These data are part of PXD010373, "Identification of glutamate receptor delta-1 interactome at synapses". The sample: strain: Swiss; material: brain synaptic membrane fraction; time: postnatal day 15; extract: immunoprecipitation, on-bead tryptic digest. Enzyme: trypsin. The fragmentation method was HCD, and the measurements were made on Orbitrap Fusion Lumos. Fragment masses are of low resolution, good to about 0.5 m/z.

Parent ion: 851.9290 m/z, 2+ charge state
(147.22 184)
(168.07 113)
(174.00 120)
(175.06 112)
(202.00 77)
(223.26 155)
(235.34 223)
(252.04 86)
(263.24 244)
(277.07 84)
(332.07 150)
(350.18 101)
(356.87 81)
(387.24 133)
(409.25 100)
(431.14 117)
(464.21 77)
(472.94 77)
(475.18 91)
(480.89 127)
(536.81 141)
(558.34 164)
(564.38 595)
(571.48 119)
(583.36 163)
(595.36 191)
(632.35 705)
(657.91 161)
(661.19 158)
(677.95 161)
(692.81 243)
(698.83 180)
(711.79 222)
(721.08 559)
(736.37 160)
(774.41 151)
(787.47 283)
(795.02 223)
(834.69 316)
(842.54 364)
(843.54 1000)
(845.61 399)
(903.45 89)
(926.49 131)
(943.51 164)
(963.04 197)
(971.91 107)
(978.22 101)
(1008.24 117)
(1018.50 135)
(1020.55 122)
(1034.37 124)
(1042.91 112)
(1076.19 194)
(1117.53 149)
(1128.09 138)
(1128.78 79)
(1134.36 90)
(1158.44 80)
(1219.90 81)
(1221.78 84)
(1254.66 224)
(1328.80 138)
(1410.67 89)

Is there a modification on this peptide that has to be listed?
No, nothing to report.

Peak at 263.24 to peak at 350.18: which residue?
The gap amounts to 86.94; the matching residue is serine (S) at residue mass 87.03.

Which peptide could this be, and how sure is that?
YVSVHVDNSRDLGNK
Match probability: 99%

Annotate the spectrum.
147.22 → y1
235.34 → a2
263.24 → b2
350.18 → b3
431.14 → y4 or b4-H2O
558.34 → a5
721.08 → y13^2+
842.54 → precursor-H2O^2+
903.45 → y8
1018.50 → y9
1117.53 → y10
1254.66 → y11 or b11-H2O

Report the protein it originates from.
E3 ubiquitin-protein ligase MYCBP2 (Mycbp2, Q7TPH6), residues 3865 to 3879.

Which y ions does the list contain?
y1, y8, y9, y10 and y13.

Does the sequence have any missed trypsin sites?
1 altogether: after R10.